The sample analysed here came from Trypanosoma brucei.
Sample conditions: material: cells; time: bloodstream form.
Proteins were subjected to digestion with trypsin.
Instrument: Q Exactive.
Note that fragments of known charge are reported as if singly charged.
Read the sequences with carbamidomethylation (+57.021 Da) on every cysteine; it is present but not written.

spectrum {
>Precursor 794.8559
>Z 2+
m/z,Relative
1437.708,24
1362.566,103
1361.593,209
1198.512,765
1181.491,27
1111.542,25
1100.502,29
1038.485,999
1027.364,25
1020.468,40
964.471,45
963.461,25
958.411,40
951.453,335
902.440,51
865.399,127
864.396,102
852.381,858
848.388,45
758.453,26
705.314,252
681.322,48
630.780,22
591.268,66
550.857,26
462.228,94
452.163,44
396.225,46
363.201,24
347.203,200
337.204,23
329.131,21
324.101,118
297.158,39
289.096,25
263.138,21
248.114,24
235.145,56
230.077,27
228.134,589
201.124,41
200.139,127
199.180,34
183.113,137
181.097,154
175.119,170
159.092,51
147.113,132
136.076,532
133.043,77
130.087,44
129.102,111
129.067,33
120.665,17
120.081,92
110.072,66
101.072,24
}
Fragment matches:
- a2, 101.07
- immonium F, 120.08
- b2, 129.07
- immonium C(cam), 133.04
- immonium Y, 136.08
- y1, 175.12
- a3, 200.14
- b3, 228.13
- int VY-CO, 235.15
- int VY, 263.14
- int YC, 324.10
- y3, 347.20
- y4, 462.23
- y5, 591.27
- y6, 705.31
- y7, 852.38
- y8, 951.45
- y9-H2O, 1020.47
- y9, 1038.49
- y10-NH3, 1181.49
- y10, 1198.51
- y11, 1361.59
Candidate: GAVYCSVFNEDATR
Estimated probability: 99%
Close rivals: none
Modified residues: only the fixed ones; Elemental formula: C67H101N19O24S; Mass error: -0.9 ppm; Share of listed intensity explained: 76%; Backbone bonds with an ion: 11 of 13; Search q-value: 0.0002; Organism: Trypanosoma brucei; Order taken from the database: G1-A2, A12-T13